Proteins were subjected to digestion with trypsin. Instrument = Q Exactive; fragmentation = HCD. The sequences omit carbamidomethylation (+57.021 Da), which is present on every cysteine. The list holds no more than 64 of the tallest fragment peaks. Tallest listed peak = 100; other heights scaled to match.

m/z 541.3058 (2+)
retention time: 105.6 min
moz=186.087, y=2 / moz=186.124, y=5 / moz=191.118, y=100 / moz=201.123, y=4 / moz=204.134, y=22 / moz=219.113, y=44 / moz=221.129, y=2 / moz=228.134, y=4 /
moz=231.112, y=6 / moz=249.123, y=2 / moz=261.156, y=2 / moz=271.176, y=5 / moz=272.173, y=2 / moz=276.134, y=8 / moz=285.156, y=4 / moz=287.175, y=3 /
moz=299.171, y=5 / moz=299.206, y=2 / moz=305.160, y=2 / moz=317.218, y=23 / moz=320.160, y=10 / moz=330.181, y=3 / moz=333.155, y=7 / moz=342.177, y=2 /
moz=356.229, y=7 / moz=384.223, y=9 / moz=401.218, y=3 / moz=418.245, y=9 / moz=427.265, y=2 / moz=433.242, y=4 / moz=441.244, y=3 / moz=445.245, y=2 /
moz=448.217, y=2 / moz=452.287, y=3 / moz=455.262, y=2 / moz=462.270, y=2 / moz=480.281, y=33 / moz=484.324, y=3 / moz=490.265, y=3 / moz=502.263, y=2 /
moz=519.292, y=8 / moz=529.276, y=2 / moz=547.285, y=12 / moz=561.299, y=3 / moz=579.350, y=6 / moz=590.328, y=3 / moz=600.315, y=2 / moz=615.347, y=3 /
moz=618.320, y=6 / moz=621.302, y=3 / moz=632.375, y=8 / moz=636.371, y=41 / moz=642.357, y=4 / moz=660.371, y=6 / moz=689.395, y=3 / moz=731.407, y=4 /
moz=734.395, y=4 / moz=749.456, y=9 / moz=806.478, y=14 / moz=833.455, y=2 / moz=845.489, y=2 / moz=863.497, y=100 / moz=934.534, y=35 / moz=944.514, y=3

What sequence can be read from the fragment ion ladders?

The neutral mass of the precursor (m/z 541.3058, 2+) is 1080.597 Da.

With water plus a proton (19.018) as the starting point, the y ladder from the C-terminus reads:
y2 204.134: +185.116 = a gap that could be G + K
y3 317.218: +113.084 = L/I
y4 480.281: +163.063 = Y
y5 579.350: +99.069 = V
y6 636.371: +57.021 = G
y7 749.456: +113.085 = L/I
y8 806.478: +57.022 = G
y9 863.497: +57.019 = G
y10 934.534: +71.037 = A
Remainder from the last y ion to MH+: 147.07 = F

b ions, from the N-terminus, starting at a proton (1.007):
b2 219.113: +218.106 = a gap that could be A + F
b3 276.134: +57.021 = G
b4 333.155: +57.021 = G

So far the sequence reads FAGGLGVYL<gap 185.116>, with masses in place of the unread parts. L is written for L/I.

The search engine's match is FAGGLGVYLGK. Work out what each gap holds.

185.116 Da is GK, whose residues add up to 185.116.
The peptide's calculated mass is 1080.597 Da.

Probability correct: 99%
Fragment annotation: 186.087 internal AGG; 186.124 y2-H2O; 191.118 a2; 204.134 y2; 219.113 b2; 228.134 internal GGL; 276.134 b3; 285.156 internal GGLG; 299.171 internal AGGL; 299.206 y3-H2O; 305.160 a4; 317.218 y3; 320.160 internal GVY; 333.155 b4; 433.242 internal LGVY; 462.270 y4-H2O; 480.281 y4; 579.350 y5; 636.371 y6; 749.456 y7; 806.478 y8; 863.497 y9; 934.534 y10